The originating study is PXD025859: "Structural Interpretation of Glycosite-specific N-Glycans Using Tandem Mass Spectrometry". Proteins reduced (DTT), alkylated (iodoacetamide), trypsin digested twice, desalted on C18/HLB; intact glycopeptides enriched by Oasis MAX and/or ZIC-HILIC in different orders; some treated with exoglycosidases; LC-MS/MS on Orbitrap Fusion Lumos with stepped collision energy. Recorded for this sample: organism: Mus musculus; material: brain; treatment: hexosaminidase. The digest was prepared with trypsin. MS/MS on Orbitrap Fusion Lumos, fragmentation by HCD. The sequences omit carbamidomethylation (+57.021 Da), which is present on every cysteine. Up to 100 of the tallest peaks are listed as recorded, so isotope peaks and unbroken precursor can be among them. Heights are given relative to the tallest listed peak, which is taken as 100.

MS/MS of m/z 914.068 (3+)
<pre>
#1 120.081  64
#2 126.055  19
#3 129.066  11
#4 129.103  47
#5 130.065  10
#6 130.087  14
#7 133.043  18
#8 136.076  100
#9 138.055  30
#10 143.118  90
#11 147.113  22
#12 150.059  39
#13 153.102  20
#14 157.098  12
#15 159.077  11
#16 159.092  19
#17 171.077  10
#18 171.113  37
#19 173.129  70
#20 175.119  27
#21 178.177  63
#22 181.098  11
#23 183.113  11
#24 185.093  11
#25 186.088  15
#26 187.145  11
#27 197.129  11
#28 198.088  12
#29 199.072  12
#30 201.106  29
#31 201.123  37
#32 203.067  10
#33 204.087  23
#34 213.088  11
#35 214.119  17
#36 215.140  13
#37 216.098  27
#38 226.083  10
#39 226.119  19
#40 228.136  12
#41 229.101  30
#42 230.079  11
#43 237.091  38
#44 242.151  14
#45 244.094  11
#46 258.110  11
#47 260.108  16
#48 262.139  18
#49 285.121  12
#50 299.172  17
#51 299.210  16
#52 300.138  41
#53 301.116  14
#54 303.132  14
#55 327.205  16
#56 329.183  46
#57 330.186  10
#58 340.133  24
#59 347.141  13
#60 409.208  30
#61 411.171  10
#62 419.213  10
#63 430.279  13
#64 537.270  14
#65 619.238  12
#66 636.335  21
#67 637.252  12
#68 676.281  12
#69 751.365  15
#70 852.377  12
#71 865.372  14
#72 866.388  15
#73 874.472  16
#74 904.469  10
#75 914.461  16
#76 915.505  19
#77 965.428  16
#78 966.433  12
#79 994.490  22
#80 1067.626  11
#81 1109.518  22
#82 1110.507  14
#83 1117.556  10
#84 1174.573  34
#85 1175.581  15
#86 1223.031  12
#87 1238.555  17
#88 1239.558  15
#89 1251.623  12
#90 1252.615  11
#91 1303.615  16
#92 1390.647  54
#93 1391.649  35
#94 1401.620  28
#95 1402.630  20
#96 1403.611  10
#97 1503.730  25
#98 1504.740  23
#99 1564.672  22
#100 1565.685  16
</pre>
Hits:
- SIQYTDAGEYICTASNTIGQDSQSM	90%
Mods: only the fixed ones
Chemical formula: C112H174N30O46S2
Matched intensity: 24%
Backbone bonds with an ion: 6 of 24
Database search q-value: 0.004
Neutral mass: 2739.182 Da
Labelled peaks:
m/z 150.06: y1
m/z 237.09: y2
m/z 865.37: y8
m/z 201.12: b2
m/z 329.18: b3
m/z 965.43: b9
m/z 347.14: y3-H2O
m/z 183.11: b2-H2O
m/z 173.13: a2
m/z 244.09: int. DAG
m/z 258.11: int. AGE
m/z 285.12: int. SNT-H2O
m/z 299.17: int. IGQ
m/z 301.12: int. GQD
m/z 303.13: int. SNT
m/z 133.04: imm(C(cam))
m/z 136.08: imm(Y)
m/z 330.19: b3 isotope
m/z 966.43: b9 isotope